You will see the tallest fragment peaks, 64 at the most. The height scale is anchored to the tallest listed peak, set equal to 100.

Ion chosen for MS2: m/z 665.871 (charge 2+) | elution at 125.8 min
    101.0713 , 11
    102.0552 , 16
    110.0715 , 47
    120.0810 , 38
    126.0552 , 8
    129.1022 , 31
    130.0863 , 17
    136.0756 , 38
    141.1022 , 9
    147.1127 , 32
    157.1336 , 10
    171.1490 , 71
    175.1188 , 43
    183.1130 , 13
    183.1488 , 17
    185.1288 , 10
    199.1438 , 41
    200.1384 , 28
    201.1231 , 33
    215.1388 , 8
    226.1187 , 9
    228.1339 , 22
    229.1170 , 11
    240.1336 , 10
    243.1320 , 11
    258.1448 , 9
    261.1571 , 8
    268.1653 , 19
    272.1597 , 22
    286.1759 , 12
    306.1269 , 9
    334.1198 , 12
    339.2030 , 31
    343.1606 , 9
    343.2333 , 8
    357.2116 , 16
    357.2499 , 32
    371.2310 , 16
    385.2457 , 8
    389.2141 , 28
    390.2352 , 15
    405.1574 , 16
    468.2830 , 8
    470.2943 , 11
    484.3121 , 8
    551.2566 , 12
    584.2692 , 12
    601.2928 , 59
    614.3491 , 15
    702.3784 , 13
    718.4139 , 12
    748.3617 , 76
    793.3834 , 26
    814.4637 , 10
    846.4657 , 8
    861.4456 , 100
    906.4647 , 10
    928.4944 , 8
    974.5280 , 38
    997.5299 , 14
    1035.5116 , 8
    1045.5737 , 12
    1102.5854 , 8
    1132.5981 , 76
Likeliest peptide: VVSAILFPDVDR, firm, 99%
Theoretical neutral mass: 1329.7293 Da
Share of listed intensity explained: 56%
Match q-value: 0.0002
Residues whose order the peaks leave open: P8-D9, V10-D11
Assignments: 861.45 -> y_7, 1132.60 -> y_10, 748.36 -> y_6, 171.15 -> a_2, 601.29 -> y_5, 175.12 -> y_1, 199.14 -> b_2, 120.08 -> Imm-F, 974.53 -> y_8, 339.20 -> b_4-H2O, 389.21 -> y_3, 272.16 -> int. SAI, 268.17 -> b_3-H2O, 357.21 -> b_4, 371.23 -> int. VSAI, 286.18 -> b_3, 1045.57 -> y_9, 584.27 -> y_5-NH3, 470.29 -> b_5, 157.13 -> int. AI-CO, 185.13 -> int. AI, 240.13 -> int. VSA-H2O, 258.14 -> int. VSA, 261.16 -> int. LF, 385.25 -> int. SAIL

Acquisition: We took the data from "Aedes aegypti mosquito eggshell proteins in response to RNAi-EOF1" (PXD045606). The sample analysed here came from Aedes aegypti aegypti. Conditions of this sample: material: eggshell from mature ovarian follicles; extract: 6 M guanidine hydrochloride extraction, gel band; time: 4 days after blood meal. Protease for the digest: trypsin. Note that the instrument was Q Exactive Plus.